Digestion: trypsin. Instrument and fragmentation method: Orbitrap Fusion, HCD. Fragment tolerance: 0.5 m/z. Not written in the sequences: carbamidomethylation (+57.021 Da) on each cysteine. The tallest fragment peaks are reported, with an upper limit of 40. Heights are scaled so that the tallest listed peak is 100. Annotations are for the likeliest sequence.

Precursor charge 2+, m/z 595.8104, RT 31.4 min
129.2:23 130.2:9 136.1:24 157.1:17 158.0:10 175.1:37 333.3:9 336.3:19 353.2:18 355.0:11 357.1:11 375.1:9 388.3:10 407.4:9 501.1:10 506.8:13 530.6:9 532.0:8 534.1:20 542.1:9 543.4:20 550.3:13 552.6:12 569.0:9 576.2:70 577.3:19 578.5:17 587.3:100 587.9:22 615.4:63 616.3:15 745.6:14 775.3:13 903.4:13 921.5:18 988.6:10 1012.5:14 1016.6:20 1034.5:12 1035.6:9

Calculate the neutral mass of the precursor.
1189.606 Da. Working: subtract the proton mass 1.00728 from the m/z, then multiply by 2.

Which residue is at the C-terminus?
R (arginine).

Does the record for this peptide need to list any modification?
Negative.

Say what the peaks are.
175.1 y1 +R; 576.2 y4 +CQL; 921.5 y7 +MVD; 1034.5 y8 +L; 615.4 b5; 775.3 b6 +C; 903.4 b7 +Q; 1016.6 b8 +L; 157.1 y1-H2O; 129.2 a1; 577.3 y4 13C; 616.3 b5 13C; 1035.6 y8 13C

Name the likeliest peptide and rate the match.
RLMVDCQLR (confident, 99%)

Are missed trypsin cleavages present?
1, C-terminal to R1.

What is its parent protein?
Protein-L-isoaspartate O-methyltransferase (KEC54_26855, A0AAX3WEX1), residues 9 to 17; the same sequence is also encoded elsewhere (other genes: 2).

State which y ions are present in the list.
y1, y4, y7 and y8.